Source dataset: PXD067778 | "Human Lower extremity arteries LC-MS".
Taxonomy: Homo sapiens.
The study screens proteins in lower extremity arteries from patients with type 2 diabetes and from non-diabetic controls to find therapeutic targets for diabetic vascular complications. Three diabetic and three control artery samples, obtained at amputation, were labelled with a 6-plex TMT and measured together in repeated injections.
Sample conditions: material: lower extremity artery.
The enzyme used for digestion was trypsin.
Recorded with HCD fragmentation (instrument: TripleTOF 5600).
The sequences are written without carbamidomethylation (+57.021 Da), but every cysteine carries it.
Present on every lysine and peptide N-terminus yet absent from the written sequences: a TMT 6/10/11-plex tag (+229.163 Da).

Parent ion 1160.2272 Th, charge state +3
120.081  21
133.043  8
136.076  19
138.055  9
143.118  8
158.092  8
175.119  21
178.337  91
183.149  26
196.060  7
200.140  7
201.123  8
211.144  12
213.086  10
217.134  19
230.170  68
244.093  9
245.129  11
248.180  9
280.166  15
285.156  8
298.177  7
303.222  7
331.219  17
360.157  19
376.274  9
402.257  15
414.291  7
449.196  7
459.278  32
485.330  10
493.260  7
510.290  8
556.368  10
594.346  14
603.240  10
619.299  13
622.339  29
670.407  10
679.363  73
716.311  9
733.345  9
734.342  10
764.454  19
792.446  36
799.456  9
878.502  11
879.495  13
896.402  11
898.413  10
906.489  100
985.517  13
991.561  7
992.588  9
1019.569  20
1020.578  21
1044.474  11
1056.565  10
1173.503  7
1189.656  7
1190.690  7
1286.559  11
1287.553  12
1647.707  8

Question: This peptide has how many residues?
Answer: Length: 29 residues.

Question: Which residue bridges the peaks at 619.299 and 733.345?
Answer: Taking the difference yields 114.046, in agreement with asparagine (N), residue mass 114.043.

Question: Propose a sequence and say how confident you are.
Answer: TAGYGINILGMDPLSTPFDNEFYNGLCNR
Confidence in the match: 0.99

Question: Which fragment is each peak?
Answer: 906.489 b7 | 679.363 b5 | 230.170 cleaved tag | 792.446 b6 | 459.278 b3 | 622.339 b4 | 183.149 PL-CO internal | 1020.578 b8 13C | 120.081 imm(F) | 175.119 y1 | 1019.569 b8 | 136.076 imm(Y) | 764.454 a6 | 360.157 PFD internal | 217.134 PF-CO internal | 331.219 b1 | 280.166 PLS-H2O internal | 402.257 b2 | 594.346 a4 | 619.299 y5 | 1287.553 y10 13C | 211.144 PL internal | 1286.559 y10 | 245.129 PF internal | 896.402 y7 | 603.240 PFDNE internal | 213.086 DP internal | 716.311 y6-NH3 | 733.345 y6 | 244.093 NE internal | 133.043 imm(C(cam)) | 285.156 GIN internal | 201.123 LS internal | 158.092 y1-NH3 | 449.196 y3 | 303.222 a1 | 298.177 PLS internal
Probable co-eluting peptide: AIAANEADAVTLDAGLVYDAYLAPNNLKPVVAEFYGSK, 4+, precursor 1161.14. Ions: 376.274 y1 | 414.291 b2 | 485.330 b3 | 556.368 b4 | 670.407 b5 | 799.456 b6 | 985.517 b8